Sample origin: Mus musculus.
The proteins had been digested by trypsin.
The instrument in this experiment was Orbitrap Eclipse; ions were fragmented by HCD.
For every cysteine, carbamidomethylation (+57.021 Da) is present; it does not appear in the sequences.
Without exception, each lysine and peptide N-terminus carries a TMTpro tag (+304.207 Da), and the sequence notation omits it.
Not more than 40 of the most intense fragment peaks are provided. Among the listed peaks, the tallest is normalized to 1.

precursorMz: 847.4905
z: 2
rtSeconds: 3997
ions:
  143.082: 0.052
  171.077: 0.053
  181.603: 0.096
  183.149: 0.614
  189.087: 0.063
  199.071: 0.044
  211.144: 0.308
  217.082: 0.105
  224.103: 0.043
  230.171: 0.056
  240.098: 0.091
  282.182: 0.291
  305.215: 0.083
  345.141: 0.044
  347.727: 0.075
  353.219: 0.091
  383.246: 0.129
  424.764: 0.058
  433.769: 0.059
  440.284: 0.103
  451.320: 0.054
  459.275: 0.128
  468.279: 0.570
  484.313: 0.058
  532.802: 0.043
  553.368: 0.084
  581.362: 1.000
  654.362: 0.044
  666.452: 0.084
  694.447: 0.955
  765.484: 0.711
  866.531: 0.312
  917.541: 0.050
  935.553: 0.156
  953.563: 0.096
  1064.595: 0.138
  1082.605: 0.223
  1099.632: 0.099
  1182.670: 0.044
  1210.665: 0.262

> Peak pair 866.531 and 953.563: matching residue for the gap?
Peak-to-peak difference 87.032; matches serine (S), residue mass 87.032.

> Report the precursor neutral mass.
1692.966 Da. Working: subtract the proton mass 1.00728 from the m/z, then multiply by 2.

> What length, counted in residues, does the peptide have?
Residue count: 13.

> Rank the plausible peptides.
YLIATSEQPIAAL
Probability correct: 99%

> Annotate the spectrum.
143.08 is int AA, 171.08 is int TS-H2O, 183.15 is int PI-CO, 189.09 is int TS, 199.07 is int SE-H2O, 211.14 is int PI, 217.08 is int SE, 282.18 is int PIA, 305.22 is intact tag, 345.14 is int SEQ, 353.22 is int PIAA, 440.28 is a1+, 468.28 is b1+, 484.31 is y5+, 553.37 is a2+, 581.36 is b2+, 666.45 is a3+, 694.45 is b3+, 765.48 is b4+, 866.53 is b5+, 935.55 is b6-H2O+, 953.56 is b6+, 1064.60 is b7-H2O+, 1082.61 is b7+, 1182.67 is a8+, 1210.67 is b8+

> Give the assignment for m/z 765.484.
Assignment for m/z 765.484: b4+, i.e. the first 4 residues (YLIA), charge 1+.

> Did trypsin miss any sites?
No, none.

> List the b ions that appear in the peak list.
b1, b2, b3, b4, b5, b6, b7 and b8.

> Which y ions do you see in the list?
y5.